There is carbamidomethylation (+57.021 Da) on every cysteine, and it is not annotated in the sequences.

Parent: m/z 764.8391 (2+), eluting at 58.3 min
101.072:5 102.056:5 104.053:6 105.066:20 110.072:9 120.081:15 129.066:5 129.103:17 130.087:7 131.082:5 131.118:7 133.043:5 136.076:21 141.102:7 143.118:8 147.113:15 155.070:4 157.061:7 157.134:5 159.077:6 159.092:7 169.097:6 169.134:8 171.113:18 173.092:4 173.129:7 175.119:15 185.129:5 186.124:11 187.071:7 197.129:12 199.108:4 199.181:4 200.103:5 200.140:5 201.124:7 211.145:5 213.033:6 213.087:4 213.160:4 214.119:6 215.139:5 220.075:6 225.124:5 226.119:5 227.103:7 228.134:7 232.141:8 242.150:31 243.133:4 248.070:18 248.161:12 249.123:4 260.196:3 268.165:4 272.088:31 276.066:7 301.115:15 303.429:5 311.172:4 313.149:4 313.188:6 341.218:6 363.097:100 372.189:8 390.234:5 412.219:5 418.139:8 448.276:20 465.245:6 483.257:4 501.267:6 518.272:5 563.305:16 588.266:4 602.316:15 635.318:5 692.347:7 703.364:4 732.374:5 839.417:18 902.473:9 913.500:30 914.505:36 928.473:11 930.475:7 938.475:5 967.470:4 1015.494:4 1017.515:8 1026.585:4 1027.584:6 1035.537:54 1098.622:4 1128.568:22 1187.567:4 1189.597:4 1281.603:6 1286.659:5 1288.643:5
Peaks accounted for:
147.11  y1
248.16  y2
448.28  y4
563.31  y5
692.35  y6
839.42  y7
938.48  y8
1035.54  y9
518.27  y9++
1281.60  y11
248.07  b2
363.10  b3
129.10  y1-H2O
130.09  y1-NH3
220.08  a2
588.27  int(PVFEN[Deamidated])
102.06  imm. E
104.05  imm. M
120.08  imm. F
133.04  imm. C(cam)
Top hit: SCDMPVFEN[Deamidated]SITK - 0.99
Elemental formula: C64H101N15O24S2
Calculated monoisotopic mass: 1527.6585 Da
Share of listed intensity explained: 34%
Backbone bonds with an ion: 10 of 12
Residues the ladder does not order: S1-C2, S10-I11

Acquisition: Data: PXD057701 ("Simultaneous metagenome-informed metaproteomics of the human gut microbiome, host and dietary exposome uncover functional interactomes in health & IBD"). Organisms in this study: Homo sapiens and Mus musculus. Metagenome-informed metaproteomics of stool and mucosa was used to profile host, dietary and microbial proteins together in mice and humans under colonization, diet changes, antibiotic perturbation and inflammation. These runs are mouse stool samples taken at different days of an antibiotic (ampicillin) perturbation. Protease: trypsin. Which fragmentation method? HCD.